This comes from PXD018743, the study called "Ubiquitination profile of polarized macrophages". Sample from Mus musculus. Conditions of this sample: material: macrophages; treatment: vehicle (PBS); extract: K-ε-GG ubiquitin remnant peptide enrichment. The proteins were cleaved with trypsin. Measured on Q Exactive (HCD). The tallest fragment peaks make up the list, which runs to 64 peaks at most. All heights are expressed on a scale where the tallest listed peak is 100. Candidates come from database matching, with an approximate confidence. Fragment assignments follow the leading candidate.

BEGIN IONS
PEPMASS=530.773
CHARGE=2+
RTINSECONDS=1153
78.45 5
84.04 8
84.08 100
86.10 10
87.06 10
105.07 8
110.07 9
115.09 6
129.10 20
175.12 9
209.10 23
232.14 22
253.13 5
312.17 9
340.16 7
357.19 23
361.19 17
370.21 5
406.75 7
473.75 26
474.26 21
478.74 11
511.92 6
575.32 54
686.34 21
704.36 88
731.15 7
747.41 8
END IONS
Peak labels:
704.36 → y6
575.32 → y5
473.75 → y7++
357.19 → b2
232.14 → y2
474.26 → y4
686.34 → y6-H2O
361.19 → y3
87.06 → a1
86.10 → Imm-L/I
175.12 → y1
84.04 → Imm-E-H2O
340.16 → b2-NH3
Call: NK[+114.0429]ETLEGR, probability 99%
Theoretical neutral mass: 1059.5309 Da
Matched intensity: 58%
Observed mass: 1059.531 Da
Stretches of unproven order: none